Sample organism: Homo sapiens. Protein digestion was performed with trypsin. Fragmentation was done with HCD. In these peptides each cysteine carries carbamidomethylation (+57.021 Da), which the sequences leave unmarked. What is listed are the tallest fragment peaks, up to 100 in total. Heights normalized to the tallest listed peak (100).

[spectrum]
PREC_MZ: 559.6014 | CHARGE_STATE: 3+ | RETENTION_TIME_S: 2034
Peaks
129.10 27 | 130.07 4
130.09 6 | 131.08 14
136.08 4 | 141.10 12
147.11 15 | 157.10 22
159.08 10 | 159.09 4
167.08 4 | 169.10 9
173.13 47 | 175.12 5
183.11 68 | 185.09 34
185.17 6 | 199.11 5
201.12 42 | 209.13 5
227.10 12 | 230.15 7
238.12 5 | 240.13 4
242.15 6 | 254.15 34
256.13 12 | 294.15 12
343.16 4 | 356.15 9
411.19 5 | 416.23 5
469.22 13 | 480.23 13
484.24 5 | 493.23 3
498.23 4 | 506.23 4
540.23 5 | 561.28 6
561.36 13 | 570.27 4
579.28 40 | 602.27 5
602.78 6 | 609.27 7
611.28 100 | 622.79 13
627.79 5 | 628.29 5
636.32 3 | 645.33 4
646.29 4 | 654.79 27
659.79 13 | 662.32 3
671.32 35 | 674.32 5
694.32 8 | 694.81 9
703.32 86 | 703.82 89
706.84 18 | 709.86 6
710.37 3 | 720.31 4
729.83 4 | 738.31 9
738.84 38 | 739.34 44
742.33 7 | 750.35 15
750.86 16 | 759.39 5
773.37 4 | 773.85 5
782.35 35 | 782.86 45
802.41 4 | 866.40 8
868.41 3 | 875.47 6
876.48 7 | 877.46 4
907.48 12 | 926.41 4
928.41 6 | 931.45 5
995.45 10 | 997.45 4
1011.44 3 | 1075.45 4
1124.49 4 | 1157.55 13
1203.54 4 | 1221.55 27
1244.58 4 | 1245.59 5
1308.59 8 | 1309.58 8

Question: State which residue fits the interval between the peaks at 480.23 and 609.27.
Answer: Gap of 129.04 observed, consistent with residue mass 129.04 for glutamate (E).

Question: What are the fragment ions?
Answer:
ion	m/z
y1	147.11
y2	294.15
y3	480.23
y4	609.27
y5	738.31
y6	866.40
y7	995.45
y7 2+	498.23
y8	1124.49
y9	1221.55
y9 2+	611.28
y10	1308.59
y10 2+	654.79
y11 2+	703.32
y11 3+	469.22
y12 2+	738.84
y13 2+	782.35
b2	201.12
y1-H2O	129.10
y1-NH3	130.09
y2-CH4SO	230.15
y3-CH4SO	416.23
y5-CH4SO	674.32
y5-H2O	720.31
y6-CH4SO	802.41
y7-CH4SO	931.45
y9-CH4SO	1157.55
y9-H2O	1203.54
y9-CH4SO 2+	579.28
y9-H2O 2+	602.27
y10-CH4SO	1244.58
y10-CH4SO 2+	622.79
y11-CH4SO 2+	671.32
y11-H2O 2+	694.32
y11-NH3 2+	694.81
y12-CH4SO 2+	706.84
y12-H2O 2+	729.83
y13-CH4SO 2+	750.35
b2-H2O	183.11
b3-H2O	254.15
a2	173.13
int. SA-CO	131.08
int. AP-CO	141.10
int. PS-CO	157.10
int. SA	159.08
int. PS-H2O	167.08
int. AP	169.10
int. PS	185.09
int. PE-CO	199.11
int. PE	227.10
int. SAP-H2O	238.12
int. SAP	256.13
int. SAPS	343.16
int. PEE	356.15
int. PSPE	411.19
int. PEEK	484.24
int. PSPEE	540.23
int. PEEKEE	742.33
immonium W	159.09
y9-H2O 2+ iso1	602.78
y11 2+ iso1	703.82
y12 2+ iso1	739.34
y13-CH4SO 2+ iso1	750.86
y13 2+ iso1	782.86

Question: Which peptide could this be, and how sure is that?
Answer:
  ISAPSPEEKEEWM[Oxidation]K: 0.99